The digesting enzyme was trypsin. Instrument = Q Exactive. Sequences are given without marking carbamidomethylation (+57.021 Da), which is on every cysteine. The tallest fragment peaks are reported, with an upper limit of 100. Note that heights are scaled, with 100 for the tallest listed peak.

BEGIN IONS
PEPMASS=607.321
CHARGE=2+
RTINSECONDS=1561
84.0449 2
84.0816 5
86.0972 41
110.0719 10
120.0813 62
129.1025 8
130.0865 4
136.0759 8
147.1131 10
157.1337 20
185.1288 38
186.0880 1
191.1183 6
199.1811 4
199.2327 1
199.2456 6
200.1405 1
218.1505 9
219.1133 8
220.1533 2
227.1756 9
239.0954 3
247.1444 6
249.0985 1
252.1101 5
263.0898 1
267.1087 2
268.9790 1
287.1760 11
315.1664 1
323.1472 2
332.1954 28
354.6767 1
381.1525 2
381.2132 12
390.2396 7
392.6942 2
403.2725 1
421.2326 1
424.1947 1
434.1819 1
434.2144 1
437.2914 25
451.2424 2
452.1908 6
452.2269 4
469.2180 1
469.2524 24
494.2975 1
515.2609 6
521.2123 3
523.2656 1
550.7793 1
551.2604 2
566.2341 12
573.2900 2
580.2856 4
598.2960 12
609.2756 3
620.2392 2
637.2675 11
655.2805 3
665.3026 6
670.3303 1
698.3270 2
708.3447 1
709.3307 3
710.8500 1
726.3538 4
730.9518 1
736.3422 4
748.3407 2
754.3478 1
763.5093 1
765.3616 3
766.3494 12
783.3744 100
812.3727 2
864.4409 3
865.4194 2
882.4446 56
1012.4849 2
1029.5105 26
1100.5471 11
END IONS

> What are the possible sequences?
IAFVGQEHNAK - 99%

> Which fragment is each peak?
147.1131 -> y1, 218.1505 -> y2, 469.2524 -> y4, 598.2960 -> y5, 726.3538 -> y6, 783.3744 -> y7, 1029.5105 -> y9, 515.2609 -> y9++, 1100.5471 -> y10, 550.7793 -> y10++, 185.1288 -> b2, 332.1954 -> b3, 882.4446 -> b8, 129.1025 -> y1-H2O, 130.0865 -> y1-NH3, 200.1405 -> y2-H2O, 315.1664 -> y3-NH3, 451.2424 -> y4-H2O, 452.2269 -> y4-NH3, 580.2856 -> y5-H2O, 708.3447 -> y6-H2O, 709.3307 -> y6-NH3, 354.6767 -> y6-H2O++, 765.3616 -> y7-H2O, 766.3494 -> y7-NH3, 1012.4849 -> y9-NH3, 864.4409 -> b8-H2O, 865.4194 -> b8-NH3, 157.1337 -> a2, 186.0880 -> internal-GQ, 191.1183 -> internal-AF-CO, 219.1133 -> internal-AF, 247.1444 -> internal-FV, 249.0985 -> internal-EH-H2O, 252.1101 -> internal-HN, 267.1087 -> internal-EH, 323.1472 -> internal-HNA, 381.1525 -> internal-EHN, 452.1908 -> internal-GQEH, 84.0449 -> imm. E-H2O, 84.0816 -> imm. K-NH3, 86.0972 -> imm. L/I, 110.0719 -> imm. H, 120.0813 -> imm. F

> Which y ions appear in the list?
y1, y2, y4, y5, y6, y7, y9 and y10.

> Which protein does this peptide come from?
Probable ATP-binding protein YbiT (FUT82_16520, A0AAE6M8D2, Treponema phagedenis), residues 354 to 364; it is shared, with other genes numbering 1.

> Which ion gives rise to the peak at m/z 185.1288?
You are looking at b2 at m/z 185.1288, which corresponds to the first 2 residues (IA), charge 1+.

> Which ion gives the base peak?
The identity of the m/z 783.3744 peak is y7: the last 7 residues (GQEHNAK), charge 1+.